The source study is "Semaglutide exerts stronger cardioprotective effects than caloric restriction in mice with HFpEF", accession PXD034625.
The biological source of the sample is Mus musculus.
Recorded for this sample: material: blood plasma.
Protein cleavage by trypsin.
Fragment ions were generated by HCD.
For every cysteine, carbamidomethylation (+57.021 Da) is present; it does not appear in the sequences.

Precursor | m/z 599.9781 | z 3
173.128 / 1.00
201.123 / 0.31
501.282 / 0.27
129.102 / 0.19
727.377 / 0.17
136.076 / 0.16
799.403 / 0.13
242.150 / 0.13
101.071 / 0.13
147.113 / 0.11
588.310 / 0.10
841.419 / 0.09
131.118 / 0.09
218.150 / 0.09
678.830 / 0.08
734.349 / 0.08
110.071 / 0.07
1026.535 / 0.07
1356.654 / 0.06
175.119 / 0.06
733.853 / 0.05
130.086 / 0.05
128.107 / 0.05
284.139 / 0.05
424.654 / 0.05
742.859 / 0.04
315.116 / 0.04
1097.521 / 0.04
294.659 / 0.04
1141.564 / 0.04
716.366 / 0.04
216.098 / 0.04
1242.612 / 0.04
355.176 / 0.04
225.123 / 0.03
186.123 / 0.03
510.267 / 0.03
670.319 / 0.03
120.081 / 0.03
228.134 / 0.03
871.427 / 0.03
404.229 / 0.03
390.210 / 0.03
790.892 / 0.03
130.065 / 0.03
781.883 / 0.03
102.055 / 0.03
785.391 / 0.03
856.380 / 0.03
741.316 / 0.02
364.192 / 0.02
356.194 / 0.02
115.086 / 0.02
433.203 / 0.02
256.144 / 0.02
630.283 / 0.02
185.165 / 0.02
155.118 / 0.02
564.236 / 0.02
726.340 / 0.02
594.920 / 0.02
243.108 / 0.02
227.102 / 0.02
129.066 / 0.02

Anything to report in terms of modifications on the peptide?
Nope.

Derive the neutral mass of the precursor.
1796.912 Da, obtained as 3 × (m/z − 1.00728).

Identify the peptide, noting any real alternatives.
TVLQNTDGKNPEPWAK [near certain, 99%]

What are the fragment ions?
* 101.071 = immonium Q
* 102.055 = immonium E
* 129.102 = y1-H2O
* 130.086 = y1-NH3
* 147.113 = y1
* 173.128 = a2
* 186.123 = internal GK
* 201.123 = b2
* 216.098 = internal NT
* 218.150 = y2
* 227.102 = internal PE
* 242.150 = internal LQ
* 243.108 = internal QN
* 256.144 = internal PW-CO
* 284.139 = internal PW
* 355.176 = internal PWA
* 356.194 = internal LQN
* 364.192 = y6 2+
* 404.229 = y3
* 501.282 = y4
* 670.319 = y12-NH3 2+
* 678.830 = y12 2+
* 727.377 = y6
* 733.853 = y13-H2O 2+
* 734.349 = y13-NH3 2+
* 742.859 = y13 2+
* 781.883 = b14-H2O 2+
* 790.892 = b14 2+
* 799.403 = y14 2+
* 841.419 = y7
* 1026.535 = y9
* 1141.564 = y10
* 1242.612 = y11
* 1356.654 = y12

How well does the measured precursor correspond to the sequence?
m/z calculated: 599.9758. Resulting error: +3.8 ppm.

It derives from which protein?
Inhibitor of carbonic anhydrase (Inhca, Q9DBD0), residues 559 to 574.